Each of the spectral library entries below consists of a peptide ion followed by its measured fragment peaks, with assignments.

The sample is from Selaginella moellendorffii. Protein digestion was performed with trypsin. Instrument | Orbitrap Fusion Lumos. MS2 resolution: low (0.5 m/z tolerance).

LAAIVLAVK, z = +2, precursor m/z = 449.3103
157.10,4%
185.16,15% (b2)
197.16,4%
225.19,6%
246.28,5% (y2)
256.19,6% (b3)
310.19,4%
317.33,3% (y3)
331.14,3%
338.30,14%
339.24,7%
341.32,8%
357.34,5%
359.32,4%
368.53,17%
369.27,9% (b4)
371.51,3%
373.36,6%
381.24,12%
382.29,3%
393.40,5%
424.40,3%
430.73,25%
431.54,19%
433.18,5%
437.13,22%
437.74,7%
438.89,4%
440.10,24%
440.88,15%
442.95,6%
467.42,5%
468.46,4%
486.65,4%
487.49,3%
495.51,75%
496.45,8%
499.05,9%
517.42,18%
518.49,4%
529.51,23% (y5)
530.60,7% (y5 M+1)
533.74,3%
534.65,7%
539.40,6%
549.20,4%
552.06,57%
552.94,10%
581.73,6%
582.57,4%
630.56,4%
634.51,4% (b7-H2O)
642.60,18% (y6)
643.64,7% (y6 M+1)
652.56,8% (b7)
653.63,4% (b7 M+1)
684.67,5%
685.61,3%
712.61,4%
713.68,100% (y7)
714.66,35% (y7 M+1)
751.71,5% (b8)
784.77,9% (y8)
785.79,4% (y8 M+1)
Confidence in the match: 0.99

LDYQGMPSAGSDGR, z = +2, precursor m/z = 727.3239
491.30,5% (y5)
523.24,6%
527.25,6%
531.58,6%
544.08,6%
546.59,6%
562.40,7% (y6)
566.50,4%
567.32,5%
579.54,5%
580.50,7%
593.57,5%
594.43,15%
595.38,12%
596.46,14%
613.53,19% (y12(2+))
632.38,6% (y7-NH3)
637.04,5%
639.52,4%
646.54,6%
658.58,5%
662.46,29%
663.44,40%
664.24,5%
666.05,4%
667.19,7%
684.41,6%
690.47,10% (b6-H2O)
691.41,17% (b6-NH3)
692.32,7% (b6-NH3 M+1)
695.21,5%
696.60,5%
697.74,7%
699.77,7%
700.84,7%
703.04,10%
703.85,9%
704.99,11%
706.20,7%
707.02,5%
708.46,60% (b6)
709.56,48%
710.53,26%
711.58,5%
712.59,8%
714.21,11%
715.15,20%
716.34,14%
717.39,27%
718.23,37% (precursor-H2O(2+))
719.04,11%
737.52,8%
746.53,100% (y8)
747.49,26% (y8 M+1)
757.59,4%
861.11,5%
872.41,4%
874.34,4%
877.52,6% (y9)
892.70,6%
934.68,26% (y10)
935.71,7% (y10 M+1)
963.55,5% (b9)
1003.86,5%
Confidence in the match: 0.99

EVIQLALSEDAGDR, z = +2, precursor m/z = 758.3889
418.31,5% (y4)
434.39,8%
533.41,8% (y5)
565.47,8% (b5-H2O)
566.47,6%
583.47,10% (b5)
584.48,6%
589.97,8%
636.59,18% (b6-H2O)
637.60,9%
644.72,15% (y12(2+))
654.56,19% (b6)
655.61,8% (b6 M+1)
662.45,16% (y6)
663.50,14%
687.48,23%
701.10,5%
726.71,6%
728.84,6%
731.66,21%
732.57,12%
737.80,8%
739.77,7%
740.79,28%
741.64,21%
744.76,6%
745.72,9%
746.76,8%
747.70,11%
749.52,100%
750.55,25%
767.63,6% (b7)
768.60,17%
769.58,6%
802.58,7%
843.65,6%
844.64,6%
854.70,10% (b8)
855.80,6% (b8 M+1)
862.63,31% (y8)
863.57,16% (y8 M+1)
882.49,5%
908.75,6%
914.64,6%
915.60,6%
933.60,37% (y9)
934.67,22% (y9 M+1)
949.78,7%
950.63,7%
994.92,5%
1036.68,12%
1037.66,14%
1038.72,10%
1046.77,16% (y10)
1047.72,10% (y10 M+1)
1065.76,9%
1066.85,6%
1132.71,8%
1169.79,6% (b11)
1174.84,8% (y11)
1175.76,6% (y11 M+1)
1183.80,6%
1184.77,14%
1185.77,10%
Confidence in the match: 0.99

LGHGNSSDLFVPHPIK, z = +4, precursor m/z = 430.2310
175.15,5%
187.25,5%
247.23,6%
261.24,7%
290.89,7%
295.43,5%
296.40,13% (y5(2+))
304.53,9%
309.50,13%
313.38,5%
317.58,6%
318.38,25%
327.36,6%
343.31,20%
345.95,12% (y6(2+))
357.35,6% (y3)
359.95,5%
366.56,4%
371.21,15%
375.54,5%
376.32,18%
384.90,38% (b8(2+))
385.92,5%
402.46,4%
412.50,7%
415.01,5%
417.20,23%
418.75,5%
419.53,55% (y7(2+))
420.69,16%
421.63,97%
441.49,6%
476.01,44% (y8(2+))
477.05,8%
490.40,30%
505.62,10%
506.57,10%
511.64,51%
512.54,7%
514.97,12% (b10(2+))
518.44,14%
523.41,4%
524.46,4%
529.80,6%
533.64,100% (y9(2+))
534.53,15%
535.97,10% (y15(3+))
544.18,7%
566.42,5% (b6)
577.18,9% (y10(2+))
591.51,49% (y5)
592.49,19% (y5 M+1)
603.54,7%
644.53,23%
645.46,7%
658.52,34%
684.56,5%
690.63,10% (y6)
691.59,5% (y6 M+1)
718.57,18%
751.46,5%
768.50,13% (b8)
769.53,6% (b8 M+1)
837.71,6%
Confidence in the match: 0.99

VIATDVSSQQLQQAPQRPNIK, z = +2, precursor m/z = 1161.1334
840.77,21%
852.76,100% (y7)
853.71,33% (y7 M+1)
862.37,23%
875.39,18%
891.40,11%
911.93,72% (y16(2+))
923.84,49% (y8)
924.83,11% (y8 M+1)
970.60,15%
997.76,18%
999.84,14%
1019.68,13% (y18(2+))
1051.89,17%
1052.87,20%
1055.63,14%
1071.47,17%
1079.01,15%
1084.75,11%
1087.49,21%
1094.67,13%
1106.82,25%
1111.58,47% (y20(2+))
1113.51,29%
1119.25,20%
1120.73,18%
1122.99,16%
1123.59,25%
1126.29,16%
1127.10,16%
1128.58,20%
1134.22,31%
1134.92,16%
1135.68,40%
1138.08,46%
1139.67,34%
1140.91,24%
1141.94,28%
1143.04,16%
1143.83,20%
1144.92,58%
1147.10,28%
1176.49,17%
1180.10,16%
1181.14,11%
1224.23,12%
1235.58,24%
1259.64,29%
1270.98,18%
1272.16,24%
1275.93,16%
1293.44,16%
1321.97,17%
1325.26,15%
1396.67,14%
1400.09,15%
1411.55,17%
1436.46,12%
1470.11,14%
1549.27,13%
1675.93,13%
1706.18,17%
1724.36,14%
1851.09,12% (b17)
Confidence in the match: 0.99